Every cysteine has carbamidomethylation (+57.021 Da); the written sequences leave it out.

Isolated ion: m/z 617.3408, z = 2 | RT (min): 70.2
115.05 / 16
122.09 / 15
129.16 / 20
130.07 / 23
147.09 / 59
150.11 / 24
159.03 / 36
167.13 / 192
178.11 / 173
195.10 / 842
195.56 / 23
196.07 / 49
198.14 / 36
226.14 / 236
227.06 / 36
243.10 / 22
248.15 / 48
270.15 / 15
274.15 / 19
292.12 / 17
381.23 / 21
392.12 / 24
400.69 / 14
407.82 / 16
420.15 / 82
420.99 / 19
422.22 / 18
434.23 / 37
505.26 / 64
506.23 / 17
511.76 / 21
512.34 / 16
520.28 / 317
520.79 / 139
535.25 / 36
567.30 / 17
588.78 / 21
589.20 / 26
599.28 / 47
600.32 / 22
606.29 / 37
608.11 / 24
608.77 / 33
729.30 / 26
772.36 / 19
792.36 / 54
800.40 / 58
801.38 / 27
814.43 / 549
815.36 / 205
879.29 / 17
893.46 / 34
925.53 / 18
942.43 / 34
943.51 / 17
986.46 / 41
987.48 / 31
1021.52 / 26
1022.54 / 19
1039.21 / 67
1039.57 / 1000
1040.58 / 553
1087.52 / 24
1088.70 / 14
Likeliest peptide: GHPQPVIAWTK
Conf.: secure, 99%
Explained intensity: 80%; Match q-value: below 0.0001; Protein's organism: Mus musculus; Neutral mass: 1232.667 Da; Stretches of unproven order: P5-I7
Fragment assignments:
1039.57: y9
195.10: b2
1040.58: y9 M+1
814.43: y7
520.28: y9^2
815.36: y7 M+1
167.13: a2
178.11: b2-NH3
420.15: b4
505.26: y4
147.09: y1
800.40: b8
248.15: y2
599.28: b6-NH3
986.46: b9
434.23: y3
159.03: Imm-W
942.43: y8
987.48: b9 M+1
801.38: b8 M+1
1021.52: y9-H2O
729.30: b7
1087.52: b10
392.12: a4
130.07: y1-NH3
588.78: y10^2
129.16: y1-H2O
274.15: b3-H2O
420.99: b4 M+1
292.12: b3
943.51: y8 M+1
506.23: y4 M+1
1088.70: b10 M+1

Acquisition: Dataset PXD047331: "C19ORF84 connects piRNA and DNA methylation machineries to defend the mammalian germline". Organism of origin: Mus musculus. The study examines how the piRNA pathway directs DNA methylation of young transposons in the male mouse germline, identifying C19ORF84 as a partner of SPOCD1 that links it to the de novo methylation machinery. Immunoprecipitation-mass spectrometry of tagged germline proteins was used to define interactors; this run is an HA-tagged DNMT3L pull-down. Protease: trypsin. Tandem mass spectra were obtained on Orbitrap Fusion Lumos by means of HCD fragmentation. Fragment m/z values are accurate only to about 0.5.